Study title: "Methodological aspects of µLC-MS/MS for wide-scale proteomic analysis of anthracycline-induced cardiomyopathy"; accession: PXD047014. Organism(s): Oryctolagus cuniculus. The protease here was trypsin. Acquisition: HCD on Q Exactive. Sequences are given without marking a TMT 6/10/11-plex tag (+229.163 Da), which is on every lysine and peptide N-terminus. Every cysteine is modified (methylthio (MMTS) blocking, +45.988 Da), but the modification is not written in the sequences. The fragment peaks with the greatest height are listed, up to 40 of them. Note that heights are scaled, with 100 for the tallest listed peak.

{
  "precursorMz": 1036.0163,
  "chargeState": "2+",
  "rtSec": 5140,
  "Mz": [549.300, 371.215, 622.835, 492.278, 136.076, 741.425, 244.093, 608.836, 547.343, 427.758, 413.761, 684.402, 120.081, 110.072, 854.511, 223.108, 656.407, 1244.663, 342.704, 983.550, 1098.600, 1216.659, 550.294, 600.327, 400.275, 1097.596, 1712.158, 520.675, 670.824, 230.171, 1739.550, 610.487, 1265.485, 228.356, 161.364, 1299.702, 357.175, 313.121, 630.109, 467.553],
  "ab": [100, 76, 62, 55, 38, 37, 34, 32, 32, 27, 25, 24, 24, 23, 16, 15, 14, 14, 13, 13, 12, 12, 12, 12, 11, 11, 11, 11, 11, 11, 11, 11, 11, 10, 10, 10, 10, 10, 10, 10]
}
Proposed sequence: GLFHGIENFINEASYM
Reliability: 99%
Formula: C92[13C]4H140N21[15N]O27S
Calculated mass: 2070.0084 Da
Precursor mass error: +4.7 ppm
Intensity explained: 57%
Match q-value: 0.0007
Protein: Glutamate dehydrogenase 1, mitochondrial (GLUD1, A0A5F9D173)
Peptide ends: one end was not made by the enzyme
Marked peaks:
110.072  imm(H)
120.081  imm(F)
136.076  imm(Y)
230.171  cleaved tag
244.093  internal-EN
313.121  y2
357.175  internal-IEN
400.275  b2
547.343  b3
549.300  b8++
622.835  b9++
656.407  a4
684.402  b4
741.425  b5
854.511  b6
983.550  b7
1097.596  b8
1098.600  b8 iso1
1216.659  a9
1244.663  b9